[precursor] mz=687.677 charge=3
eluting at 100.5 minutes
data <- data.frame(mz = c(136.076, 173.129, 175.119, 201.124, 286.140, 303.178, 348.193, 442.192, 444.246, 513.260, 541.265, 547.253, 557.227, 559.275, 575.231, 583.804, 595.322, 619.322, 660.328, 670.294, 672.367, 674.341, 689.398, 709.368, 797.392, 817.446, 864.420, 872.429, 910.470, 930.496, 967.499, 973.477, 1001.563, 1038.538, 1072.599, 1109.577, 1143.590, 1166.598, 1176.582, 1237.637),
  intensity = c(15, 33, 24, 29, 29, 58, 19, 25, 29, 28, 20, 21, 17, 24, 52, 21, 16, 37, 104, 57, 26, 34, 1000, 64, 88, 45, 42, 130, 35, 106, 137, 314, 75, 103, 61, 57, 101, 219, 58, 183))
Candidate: TVFAYNQAGAAGLHIEDQR
Reliability: 99%
Modified residues: none
Elemental formula: C90H137N27O29
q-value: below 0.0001
Observed mass: 2060.009 Da
Ion assignments: y1 175.12, y2 303.18, y4 547.25, y5 660.33, y6 797.39, y7 910.47, y8 967.50, y9 1038.54, y10 1109.58, y11 1166.60, y11++ 583.80, y12 1237.64, y12++ 619.32, b2 201.12, b3 348.19, y13-H2O++ 674.34, a2 173.13, Y immonium 136.08

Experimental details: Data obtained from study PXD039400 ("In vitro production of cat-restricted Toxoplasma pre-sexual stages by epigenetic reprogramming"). Species listed for the study: Homo sapiens and Toxoplasma gondii RH. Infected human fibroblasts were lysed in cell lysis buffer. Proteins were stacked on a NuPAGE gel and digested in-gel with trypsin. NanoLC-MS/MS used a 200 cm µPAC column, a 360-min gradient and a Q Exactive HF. Sample conditions: strain: RH AP2XII-1 mAID / AP2XI-2 mAID; material: infected human foreskin fibroblast cells; genotype: AP2XII-1 and AP2XI-2 conditional double knockdown (auxin-inducible degron); treatment: indole-3-acetic acid (AP2 depletion); time: 48 h; medium: DMEM with 10% fetal bovine serum. Digest: trypsin. The instrument used was Q Exactive HF.